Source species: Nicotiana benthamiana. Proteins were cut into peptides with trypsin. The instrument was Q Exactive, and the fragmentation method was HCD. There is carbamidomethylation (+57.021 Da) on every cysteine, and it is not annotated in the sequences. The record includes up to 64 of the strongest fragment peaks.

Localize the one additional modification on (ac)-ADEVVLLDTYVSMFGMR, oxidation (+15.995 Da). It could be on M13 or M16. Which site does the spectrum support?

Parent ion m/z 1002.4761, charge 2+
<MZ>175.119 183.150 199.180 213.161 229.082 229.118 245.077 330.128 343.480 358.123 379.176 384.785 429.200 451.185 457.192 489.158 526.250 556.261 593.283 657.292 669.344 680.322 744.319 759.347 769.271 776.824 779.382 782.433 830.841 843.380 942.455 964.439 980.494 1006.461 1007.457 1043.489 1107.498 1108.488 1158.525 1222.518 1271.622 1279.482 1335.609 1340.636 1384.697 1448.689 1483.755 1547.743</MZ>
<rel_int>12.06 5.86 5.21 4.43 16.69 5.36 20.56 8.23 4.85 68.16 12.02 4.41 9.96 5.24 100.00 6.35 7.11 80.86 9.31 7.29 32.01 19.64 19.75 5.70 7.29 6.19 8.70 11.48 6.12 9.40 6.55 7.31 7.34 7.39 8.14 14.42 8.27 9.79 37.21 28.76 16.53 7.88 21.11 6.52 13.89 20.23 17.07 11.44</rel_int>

Localization to M16 is in line with y3 at 379.176 and y4 at 526.250; localization to M13 is not. Answer: M16 ((ac)-ADEVVLLDTYVSMFGM(ox)R).

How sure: 98%
Matched peaks: 175.12 = y1 | 213.16 = internal VL | 229.08 = b2 | 229.12 = internal EV | 245.08 = internal DE | 330.13 = a3 | 358.12 = b3 | 379.18 = y3 | 429.20 = a4 | 457.19 = b4 | 526.25 = y4 | 556.26 = b5 | 593.28 = y5-CH4SO | 657.29 = y5 | 669.34 = b6 | 680.32 = y6-CH4SO | 744.32 = y6 | 779.38 = y7-CH4SO | 782.43 = b7 | 843.38 = y7 | 942.46 = y8-CH4SO | 980.49 = b9-H2O | 1006.46 = y8 | 1007.46 = y8 isotope | 1107.50 = y9 | 1158.53 = y10-CH4SO | 1222.52 = y10 | 1335.61 = y11 | 1384.70 = y12-CH4SO | 1448.69 = y12 | 1483.76 = y13-CH4SO | 1547.74 = y13